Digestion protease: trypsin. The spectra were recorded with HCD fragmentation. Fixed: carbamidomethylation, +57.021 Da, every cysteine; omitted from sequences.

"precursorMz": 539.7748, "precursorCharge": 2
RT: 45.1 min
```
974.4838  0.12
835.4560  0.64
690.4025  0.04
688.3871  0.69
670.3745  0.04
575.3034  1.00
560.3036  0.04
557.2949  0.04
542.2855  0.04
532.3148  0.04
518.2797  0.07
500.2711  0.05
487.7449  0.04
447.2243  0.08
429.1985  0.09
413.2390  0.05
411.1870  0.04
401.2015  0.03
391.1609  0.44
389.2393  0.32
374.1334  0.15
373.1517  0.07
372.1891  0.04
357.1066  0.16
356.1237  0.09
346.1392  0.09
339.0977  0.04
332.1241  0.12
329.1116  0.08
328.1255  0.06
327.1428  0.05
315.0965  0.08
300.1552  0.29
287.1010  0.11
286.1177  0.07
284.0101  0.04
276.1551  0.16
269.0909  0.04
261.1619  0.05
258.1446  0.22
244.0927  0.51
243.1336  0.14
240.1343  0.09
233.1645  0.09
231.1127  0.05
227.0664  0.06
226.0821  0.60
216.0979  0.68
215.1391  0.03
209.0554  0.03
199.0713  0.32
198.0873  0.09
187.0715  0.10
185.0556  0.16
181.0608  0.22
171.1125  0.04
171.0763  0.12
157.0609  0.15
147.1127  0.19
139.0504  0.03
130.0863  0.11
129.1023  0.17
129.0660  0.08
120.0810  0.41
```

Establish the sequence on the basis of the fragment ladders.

Neutral mass 1077.535 Da (precursor m/z 539.7748, 2+).

y-ion ladder, read starting at the C-terminus, from H2O plus a proton (19.018):
y1 147.1127: +128.0949 = K
y2 276.1551: +129.0424 = a mass that would fit E
y3 389.2393: +113.0842 = L/I
y4 518.2797: +129.0404 = E
y5 575.3034: +57.0237 = G
y6 688.3871: +113.0837 = L/I
y7 835.4560: +147.0689 = F
Beyond the last y ion, up to the whole peptide (MH+): 243.09 = a gap consistent with D + Q, or E + N, or G + W

Stepping through the b ions from the N-terminus, beginning from a proton (1.007):
b2 244.0927: +243.0854 = a gap consistent with D + Q, or E + N, or G + W
b3 391.1609: +147.0682 = F

Reading, N- to C-terminus: {243.0854}FLGEL{129.0424}K (unresolved stretches are given as masses). Leu and Ile weigh the same, so both are written L.

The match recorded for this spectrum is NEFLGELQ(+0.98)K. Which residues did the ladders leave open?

243.0854: NE, 243.086 by calculation
129.0424: Q(+0.98), 129.043 by calculation
Its calculated mass is 1077.534 Da, and the precursor gives 1077.535.

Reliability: near certain, 99%
Assignments:
120.08 → immonium F
129.10 → y1-H2O
130.09 → y1-NH3
147.11 → y1
171.11 → internal LG
187.07 → internal GE
215.14 → internal EL-CO
216.10 → a2
226.08 → b2-H2O
227.07 → b2-NH3
233.16 → internal FL-CO
243.13 → internal EL
244.09 → b2
258.14 → y2-H2O
261.16 → internal FL
276.16 → y2
300.16 → internal LGE
373.15 → b3-H2O
374.13 → b3-NH3
389.24 → y3
391.16 → b3
413.24 → internal LGEL
429.20 → internal GELQ(+0.98)
447.22 → internal EFLG
500.27 → y4-H2O
518.28 → y4
557.29 → y5-H2O
575.30 → y5
670.37 → y6-H2O
688.39 → y6
835.46 → y7